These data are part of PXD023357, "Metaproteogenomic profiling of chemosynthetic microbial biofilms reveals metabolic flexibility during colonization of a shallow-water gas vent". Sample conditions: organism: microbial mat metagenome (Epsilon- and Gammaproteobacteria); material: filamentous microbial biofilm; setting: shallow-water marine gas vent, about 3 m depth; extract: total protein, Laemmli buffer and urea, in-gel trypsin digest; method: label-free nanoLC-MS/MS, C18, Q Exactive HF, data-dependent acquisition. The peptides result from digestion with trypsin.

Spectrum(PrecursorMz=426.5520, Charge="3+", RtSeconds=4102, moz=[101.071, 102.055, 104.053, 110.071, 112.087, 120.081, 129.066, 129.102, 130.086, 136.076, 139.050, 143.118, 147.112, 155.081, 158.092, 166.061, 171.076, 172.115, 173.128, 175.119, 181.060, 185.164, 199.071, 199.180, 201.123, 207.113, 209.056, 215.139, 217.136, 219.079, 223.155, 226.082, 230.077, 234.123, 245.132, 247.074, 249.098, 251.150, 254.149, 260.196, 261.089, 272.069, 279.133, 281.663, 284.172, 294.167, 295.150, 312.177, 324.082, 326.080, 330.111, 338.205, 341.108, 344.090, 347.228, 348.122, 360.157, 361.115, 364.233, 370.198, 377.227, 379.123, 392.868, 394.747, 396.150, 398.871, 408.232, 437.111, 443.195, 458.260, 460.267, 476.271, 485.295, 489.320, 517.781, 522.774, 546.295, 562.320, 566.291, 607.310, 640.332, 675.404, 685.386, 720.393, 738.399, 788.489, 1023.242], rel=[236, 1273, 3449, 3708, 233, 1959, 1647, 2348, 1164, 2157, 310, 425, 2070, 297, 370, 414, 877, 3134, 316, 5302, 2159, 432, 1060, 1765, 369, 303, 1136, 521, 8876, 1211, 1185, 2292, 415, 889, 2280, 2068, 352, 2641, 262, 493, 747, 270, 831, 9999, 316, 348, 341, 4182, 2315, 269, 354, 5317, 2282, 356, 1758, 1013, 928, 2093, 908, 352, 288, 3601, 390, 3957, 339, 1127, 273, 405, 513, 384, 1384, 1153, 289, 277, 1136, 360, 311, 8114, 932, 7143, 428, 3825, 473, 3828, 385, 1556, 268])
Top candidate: ENDMLLHLHR, probability 99%
PTMs: none | Calculated monoisotopic mass: 1276.6346 Da | Explained intensity: 59% | Stretches of unproven order: E1-N2, H7-L8
Fragment ions:
102.06 → a1
104.05 → Imm-M
110.07 → Imm-H
112.09 → Imm-R-NH3
158.09 → y1-NH3
175.12 → y1
217.14 → ML-CO internal
219.08 → DM-CO internal
223.16 → LH-CO internal
226.08 → b2-H2O
230.08 → ND internal
245.13 → ML internal
247.07 → DM internal
251.15 → LH internal
281.66 → y4²⁺
294.17 → y2-H2O
295.15 → y2-NH3
312.18 → y2
338.21 → y5²⁺
341.11 → b3-H2O
360.16 → DML internal
361.12 → NDM internal
364.23 → LLH internal
394.75 → y6²⁺
408.23 → y3-NH3
460.27 → y7²⁺
517.78 → y8²⁺
562.32 → y4
566.29 → y9-NH3²⁺
675.40 → y5
788.49 → y6